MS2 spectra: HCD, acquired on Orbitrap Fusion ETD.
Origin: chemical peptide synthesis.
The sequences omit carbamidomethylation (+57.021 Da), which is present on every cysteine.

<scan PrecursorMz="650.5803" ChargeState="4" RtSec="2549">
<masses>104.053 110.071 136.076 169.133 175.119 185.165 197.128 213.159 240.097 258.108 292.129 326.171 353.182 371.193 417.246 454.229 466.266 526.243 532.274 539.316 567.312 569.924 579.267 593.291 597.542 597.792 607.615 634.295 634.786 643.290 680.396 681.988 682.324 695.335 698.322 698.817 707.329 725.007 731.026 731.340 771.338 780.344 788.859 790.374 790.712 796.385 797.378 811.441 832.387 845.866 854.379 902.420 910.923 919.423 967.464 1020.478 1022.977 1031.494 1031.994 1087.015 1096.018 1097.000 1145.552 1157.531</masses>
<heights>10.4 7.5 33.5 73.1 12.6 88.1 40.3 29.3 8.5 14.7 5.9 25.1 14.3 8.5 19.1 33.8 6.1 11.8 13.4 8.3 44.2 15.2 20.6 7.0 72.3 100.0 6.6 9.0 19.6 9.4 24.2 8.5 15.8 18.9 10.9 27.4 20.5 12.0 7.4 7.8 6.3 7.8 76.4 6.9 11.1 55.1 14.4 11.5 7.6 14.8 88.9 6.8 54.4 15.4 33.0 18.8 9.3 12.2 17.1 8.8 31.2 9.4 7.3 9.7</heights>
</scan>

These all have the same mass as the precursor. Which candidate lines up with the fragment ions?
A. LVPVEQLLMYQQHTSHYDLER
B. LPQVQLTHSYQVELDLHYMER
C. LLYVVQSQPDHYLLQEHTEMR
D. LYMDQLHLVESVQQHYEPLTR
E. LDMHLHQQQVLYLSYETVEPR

A; LVPVEQLLMYQQHTSHYDLER.

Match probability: 99%
Labelled peaks: 104.053: immonium M; 110.071: immonium H; 136.076: immonium Y; 169.133: VP-CO internal; 175.119: y1; 185.165: a2; 197.128: VP internal; 213.159: b2; 240.097: EQ-H2O internal; 258.108: EQ internal; 292.129: YQ internal; 326.171: PVE internal; 353.182: EQL-H2O internal; 371.193: EQL internal; 417.246: y3; 454.229: PVEQ internal; 526.243: y12+++; 532.274: y4; 567.312: PVEQL internal; 569.924: y13+++; 579.267: y9++; 597.542: y19++++; 597.792: y19++++ isotope; 607.615: y14+++; 634.295: y10-H2O++; 634.786: y10-NH3++; 680.396: PVEQLL internal; 695.335: y5; 698.322: y11-H2O++; 698.817: y11-NH3++; 707.329: y11++; 780.344: y12-NH3++; 788.859: y12++; 796.385: y19+++; 832.387: y6; 845.866: y13-NH3++; 854.379: y13++; 910.923: y14++; 919.423: y7; 967.464: y15++; 1020.478: y8; 1022.977: y16-NH3++; 1031.494: y16++; 1031.994: y16++ isotope; 1087.015: y17-H2O++; 1096.018: y17++; 1145.552: y18++; 1157.531: y9